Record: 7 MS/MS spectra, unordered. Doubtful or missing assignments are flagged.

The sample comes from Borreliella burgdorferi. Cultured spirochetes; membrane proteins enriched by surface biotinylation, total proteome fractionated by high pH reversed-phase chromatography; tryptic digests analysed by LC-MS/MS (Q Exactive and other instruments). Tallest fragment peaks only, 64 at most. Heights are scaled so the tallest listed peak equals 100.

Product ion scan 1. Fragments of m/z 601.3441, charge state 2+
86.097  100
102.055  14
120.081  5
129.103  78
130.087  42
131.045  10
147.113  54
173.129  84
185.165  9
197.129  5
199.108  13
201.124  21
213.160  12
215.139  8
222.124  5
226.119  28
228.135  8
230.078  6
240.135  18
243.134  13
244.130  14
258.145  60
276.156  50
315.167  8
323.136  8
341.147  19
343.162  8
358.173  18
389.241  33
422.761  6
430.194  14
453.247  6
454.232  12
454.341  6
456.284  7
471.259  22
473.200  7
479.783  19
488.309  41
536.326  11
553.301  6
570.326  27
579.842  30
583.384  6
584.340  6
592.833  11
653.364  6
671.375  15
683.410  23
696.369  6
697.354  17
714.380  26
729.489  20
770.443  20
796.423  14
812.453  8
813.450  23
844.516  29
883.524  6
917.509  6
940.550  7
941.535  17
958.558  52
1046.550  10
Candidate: [Acetyl]-SINDKIVIEK at M+1 (fairly confident)
Peak labels:
86.097  100 [immonium L/I]
102.055  14 [a1]
120.081  5 [none]
129.103  78 [y1-H2O]
130.087  42 [y1-NH3]
131.045  10 [none]
147.113  54 [y1]
173.129  84 [none]
185.165  9 [int(IV-CO)]
197.129  5 [none]
199.108  13 [none]
201.124  21 [none]
213.160  12 [int(IV)]
215.139  8 [a2]
222.124  5 [none]
226.119  28 [none]
228.135  8 [int(IN)]
230.078  6 [int(ND)]
240.135  18 [none]
243.134  13 [b2]
244.130  14 [int(DK)]
258.145  60 [y2-H2O]
276.156  50 [y2]
315.167  8 [none]
323.136  8 [none]
341.147  19 [none]
343.162  8 [int(IND)]
358.173  18 [int(NDK)]
389.241  33 [y3]
422.761  6 [y7^2]
430.194  14 [none]
453.247  6 [none]
454.232  12 [none]
454.341  6 [int(KIVI)]
456.284  7 [int(DKIV)]
471.259  22 [int(INDK)]
473.200  7 [none]
479.783  19 [y8^2]
488.309  41 [y4]
536.326  11 [y9^2]
553.301  6 [none]
570.326  27 [none]
579.842  30 [none]
583.384  6 [y5-H2O]
584.340  6 [none]
592.833  11 [none]
653.364  6 [none]
671.375  15 [none]
683.410  23 [none]
696.369  6 [none]
697.354  17 [none]
714.380  26 [none]
729.489  20 [y6]
770.443  20 [none]
796.423  14 [none]
812.453  8 [b7]
813.450  23 [b7 iso1]
844.516  29 [y7]
883.524  6 [none]
917.509  6 [none]
940.550  7 [y8-H2O]
941.535  17 [y8-NH3]
958.558  52 [y8]
1046.550  10 [none]

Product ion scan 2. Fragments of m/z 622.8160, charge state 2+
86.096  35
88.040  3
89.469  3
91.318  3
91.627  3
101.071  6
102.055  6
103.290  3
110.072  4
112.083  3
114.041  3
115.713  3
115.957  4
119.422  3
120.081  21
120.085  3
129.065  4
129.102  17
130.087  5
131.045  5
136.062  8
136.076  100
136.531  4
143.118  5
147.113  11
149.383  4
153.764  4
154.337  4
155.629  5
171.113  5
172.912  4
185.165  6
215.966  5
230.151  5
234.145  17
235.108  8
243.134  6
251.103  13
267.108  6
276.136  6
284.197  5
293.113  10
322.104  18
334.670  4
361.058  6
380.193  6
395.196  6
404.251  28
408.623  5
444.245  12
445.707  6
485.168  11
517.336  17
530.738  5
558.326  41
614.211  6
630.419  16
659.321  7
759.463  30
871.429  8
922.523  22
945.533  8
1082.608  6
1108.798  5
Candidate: [Acetyl]-DYYEILGLSK at M+2 (fairly confident)
Peak labels:
86.096  35 [immonium L/I]
88.040  3 [immonium D]
89.469  3 [none]
91.318  3 [none]
91.627  3 [none]
101.071  6 [none]
102.055  6 [immonium E]
103.290  3 [none]
110.072  4 [none]
112.083  3 [none]
114.041  3 [none]
115.713  3 [none]
115.957  4 [none]
119.422  3 [none]
120.081  21 [none]
120.085  3 [none]
129.065  4 [none]
129.102  17 [y1-H2O]
130.087  5 [y1-NH3]
131.045  5 [none]
136.062  8 [none]
136.076  100 [immonium Y]
136.531  4 [none]
143.118  5 [int(LG-CO)]
147.113  11 [y1]
149.383  4 [none]
153.764  4 [none]
154.337  4 [none]
155.629  5 [none]
171.113  5 [int(LG)]
172.912  4 [none]
185.165  6 [none]
215.966  5 [none]
230.151  5 [none]
234.145  17 [y2]
235.108  8 [none]
243.134  6 [int(EI)]
251.103  13 [none]
267.108  6 [none]
276.136  6 [none]
284.197  5 [int(ILG)]
293.113  10 [a2]
322.104  18 [none]
334.670  4 [none]
361.058  6 [none]
380.193  6 [none]
395.196  6 [none]
404.251  28 [y4]
408.623  5 [none]
444.245  12 [none]
445.707  6 [none]
485.168  11 [none]
517.336  17 [y5]
530.738  5 [none]
558.326  41 [none]
614.211  6 [none]
630.419  16 [y6]
659.321  7 [none]
759.463  30 [y7]
871.429  8 [none]
922.523  22 [y8]
945.533  8 [none]
1082.608  6 [none]
1108.798  5 [none]

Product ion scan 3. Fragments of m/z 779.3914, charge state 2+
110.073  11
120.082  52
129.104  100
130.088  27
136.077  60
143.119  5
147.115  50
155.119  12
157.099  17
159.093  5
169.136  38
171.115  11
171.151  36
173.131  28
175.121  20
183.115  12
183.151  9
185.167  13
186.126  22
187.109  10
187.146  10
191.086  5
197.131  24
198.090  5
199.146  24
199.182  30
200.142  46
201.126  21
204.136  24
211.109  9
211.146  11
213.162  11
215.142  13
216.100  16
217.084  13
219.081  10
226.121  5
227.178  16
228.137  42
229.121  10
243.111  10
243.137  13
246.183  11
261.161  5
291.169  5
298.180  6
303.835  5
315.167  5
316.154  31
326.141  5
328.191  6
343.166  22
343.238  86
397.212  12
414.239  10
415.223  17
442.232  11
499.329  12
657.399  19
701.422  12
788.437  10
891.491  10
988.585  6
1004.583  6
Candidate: TN[Deamidated]VAS[Phospho]LSFSALPAAK (leaning); else TNVAS[Phospho]LSFSALPAAK at M+1 (doubtful)
Peak labels, taking the likeliest candidate:
110.073  11 [none]
120.082  52 [immonium F]
129.104  100 [y1-H2O]
130.088  27 [y1-NH3]
136.077  60 [none]
143.119  5 [none]
147.115  50 [y1]
155.119  12 [none]
157.099  17 [none]
159.093  5 [none]
169.136  38 [none]
171.115  11 [none]
171.151  36 [none]
173.131  28 [none]
175.121  20 [none]
183.115  12 [none]
183.151  9 [none]
185.167  13 [none]
186.126  22 [none]
187.109  10 [none]
187.146  10 [none]
191.086  5 [none]
197.131  24 [none]
198.090  5 [none]
199.146  24 [none]
199.182  30 [none]
200.142  46 [y2-H2O]
201.126  21 [y2-NH3]
204.136  24 [none]
211.109  9 [none]
211.146  11 [none]
213.162  11 [none]
215.142  13 [none]
216.100  16 [none]
217.084  13 [b2]
219.081  10 [none]
226.121  5 [none]
227.178  16 [none]
228.137  42 [none]
229.121  10 [none]
243.111  10 [none]
243.137  13 [none]
246.183  11 [none]
261.161  5 [none]
291.169  5 [none]
298.180  6 [none]
303.835  5 [none]
315.167  5 [none]
316.154  31 [b3]
326.141  5 [none]
328.191  6 [none]
343.166  22 [none]
343.238  86 [none]
397.212  12 [none]
414.239  10 [none]
415.223  17 [none]
442.232  11 [none]
499.329  12 [y5]
657.399  19 [y7]
701.422  12 [none]
788.437  10 [none]
891.491  10 [y9]
988.585  6 [none]
1004.583  6 [y10]

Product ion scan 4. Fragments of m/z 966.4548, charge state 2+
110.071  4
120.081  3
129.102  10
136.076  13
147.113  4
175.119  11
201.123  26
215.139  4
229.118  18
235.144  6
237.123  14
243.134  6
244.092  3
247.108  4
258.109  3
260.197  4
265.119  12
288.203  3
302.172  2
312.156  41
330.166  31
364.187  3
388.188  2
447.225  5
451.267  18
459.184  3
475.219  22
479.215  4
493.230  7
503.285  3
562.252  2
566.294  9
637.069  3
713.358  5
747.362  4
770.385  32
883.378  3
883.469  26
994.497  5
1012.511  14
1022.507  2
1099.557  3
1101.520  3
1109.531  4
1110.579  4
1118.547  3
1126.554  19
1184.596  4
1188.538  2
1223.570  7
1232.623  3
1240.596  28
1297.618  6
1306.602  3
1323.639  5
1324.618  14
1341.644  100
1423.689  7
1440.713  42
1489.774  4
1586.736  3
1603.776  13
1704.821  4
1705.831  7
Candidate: unknown

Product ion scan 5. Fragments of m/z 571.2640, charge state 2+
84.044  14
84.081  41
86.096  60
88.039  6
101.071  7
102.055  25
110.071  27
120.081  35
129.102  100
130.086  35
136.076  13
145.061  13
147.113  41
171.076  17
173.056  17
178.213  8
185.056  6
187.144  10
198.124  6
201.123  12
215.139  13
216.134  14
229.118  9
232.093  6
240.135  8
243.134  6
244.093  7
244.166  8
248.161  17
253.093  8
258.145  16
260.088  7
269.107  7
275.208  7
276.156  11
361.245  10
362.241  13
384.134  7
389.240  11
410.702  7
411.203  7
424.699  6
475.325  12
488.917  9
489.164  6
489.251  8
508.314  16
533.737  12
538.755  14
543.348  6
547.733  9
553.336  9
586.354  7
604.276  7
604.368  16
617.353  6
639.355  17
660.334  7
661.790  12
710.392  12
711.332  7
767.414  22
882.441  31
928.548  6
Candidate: DGSN[Deamidated]GAMFLTK (confident)
Peak labels:
84.044  14 [none]
84.081  41 [immonium K-NH3]
86.096  60 [immonium L/I]
88.039  6 [a1]
101.071  7 [none]
102.055  25 [none]
110.071  27 [none]
120.081  35 [immonium F]
129.102  100 [y1-H2O]
130.086  35 [y1-NH3]
136.076  13 [none]
145.061  13 [a2]
147.113  41 [y1]
171.076  17 [none]
173.056  17 [b2]
178.213  8 [none]
185.056  6 [none]
187.144  10 [none]
198.124  6 [none]
201.123  12 [none]
215.139  13 [none]
216.134  14 [none]
229.118  9 [none]
232.093  6 [a3]
240.135  8 [none]
243.134  6 [none]
244.093  7 [int(N[Deamidated]GA)]
244.166  8 [none]
248.161  17 [y2]
253.093  8 [none]
258.145  16 [none]
260.088  7 [b3]
269.107  7 [none]
275.208  7 [none]
276.156  11 [none]
361.245  10 [y3]
362.241  13 [none]
384.134  7 [none]
389.240  11 [none]
410.702  7 [none]
411.203  7 [none]
424.699  6 [none]
475.325  12 [none]
488.917  9 [none]
489.164  6 [none]
489.251  8 [none]
508.314  16 [y4]
533.737  12 [none]
538.755  14 [none]
543.348  6 [none]
547.733  9 [none]
553.336  9 [none]
586.354  7 [none]
604.276  7 [none]
604.368  16 [none]
617.353  6 [none]
639.355  17 [y5]
660.334  7 [none]
661.790  12 [none]
710.392  12 [y6]
711.332  7 [none]
767.414  22 [y7]
882.441  31 [y8]
928.548  6 [none]

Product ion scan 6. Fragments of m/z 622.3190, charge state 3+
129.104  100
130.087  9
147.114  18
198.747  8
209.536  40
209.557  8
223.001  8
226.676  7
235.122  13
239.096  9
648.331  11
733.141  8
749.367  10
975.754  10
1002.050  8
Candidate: no confident match

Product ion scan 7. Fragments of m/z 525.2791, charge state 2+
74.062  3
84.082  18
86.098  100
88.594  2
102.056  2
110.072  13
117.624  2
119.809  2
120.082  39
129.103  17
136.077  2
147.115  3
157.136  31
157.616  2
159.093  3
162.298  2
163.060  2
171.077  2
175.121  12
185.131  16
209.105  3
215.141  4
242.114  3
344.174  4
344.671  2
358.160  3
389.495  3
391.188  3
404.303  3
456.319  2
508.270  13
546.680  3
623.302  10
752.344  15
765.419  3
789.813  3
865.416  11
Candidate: AILEM[Oxidation]EISK (confident)
Peak labels:
74.062  3 [none]
84.082  18 [immonium K-NH3]
86.098  100 [immonium L/I]
88.594  2 [none]
102.056  2 [immonium E]
110.072  13 [none]
117.624  2 [none]
119.809  2 [none]
120.082  39 [none]
129.103  17 [y1-H2O]
136.077  2 [none]
147.115  3 [y1]
157.136  31 [a2]
157.616  2 [none]
159.093  3 [none]
162.298  2 [none]
163.060  2 [none]
171.077  2 [none]
175.121  12 [none]
185.131  16 [b2]
209.105  3 [none]
215.141  4 [none]
242.114  3 [none]
344.174  4 [none]
344.671  2 [none]
358.160  3 [none]
389.495  3 [none]
391.188  3 [none]
404.303  3 [none]
456.319  2 [none]
508.270  13 [none]
546.680  3 [none]
623.302  10 [y5]
752.344  15 [y6]
765.419  3 [none]
789.813  3 [none]
865.416  11 [y7]